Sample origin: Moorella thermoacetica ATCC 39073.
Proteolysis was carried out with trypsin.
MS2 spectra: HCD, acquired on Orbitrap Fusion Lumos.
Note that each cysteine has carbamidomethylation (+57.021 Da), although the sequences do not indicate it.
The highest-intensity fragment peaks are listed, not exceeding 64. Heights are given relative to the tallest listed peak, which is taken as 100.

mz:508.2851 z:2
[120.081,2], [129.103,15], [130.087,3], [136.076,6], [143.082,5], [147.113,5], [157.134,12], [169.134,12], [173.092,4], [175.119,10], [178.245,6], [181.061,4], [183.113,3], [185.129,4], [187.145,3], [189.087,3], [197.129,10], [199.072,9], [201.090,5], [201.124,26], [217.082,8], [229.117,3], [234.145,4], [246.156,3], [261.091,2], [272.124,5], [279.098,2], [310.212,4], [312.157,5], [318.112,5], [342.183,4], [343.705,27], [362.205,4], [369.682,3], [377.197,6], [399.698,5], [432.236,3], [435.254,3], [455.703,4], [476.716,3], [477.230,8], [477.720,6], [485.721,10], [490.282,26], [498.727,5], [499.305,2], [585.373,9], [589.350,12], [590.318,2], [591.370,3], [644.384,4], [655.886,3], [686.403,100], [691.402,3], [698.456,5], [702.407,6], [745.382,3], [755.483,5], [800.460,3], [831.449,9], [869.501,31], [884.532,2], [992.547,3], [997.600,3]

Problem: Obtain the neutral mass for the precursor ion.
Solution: The m/z less the proton mass (1.00728), all multiplied by 2, is 1014.556 Da.

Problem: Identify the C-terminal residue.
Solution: Arginine, i.e. R.

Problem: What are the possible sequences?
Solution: ESIPVLMAR, 99%

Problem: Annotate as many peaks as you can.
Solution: 686.40 y6+, 343.71 y6++, 490.28 y4+, 201.12 SI internal, 169.13 PV-CO internal, 589.35 y5+, 175.12 y1+, 197.13 PV internal, 199.07 b2-H2O+, 217.08 b2+, 377.20 y3+, 312.16 b3-H2O+, 310.21 IPV internal, 189.09 a2+, 435.25 y8-NH3++, 183.11 SI-H2O internal, 246.16 y2+
Another precursor seems to contribute: AAAEALKPQLVAWR [z=3] - 143.08 b2+, 432.24 y3+, 644.38 y5+, 869.50 y7+, 997.60 y8+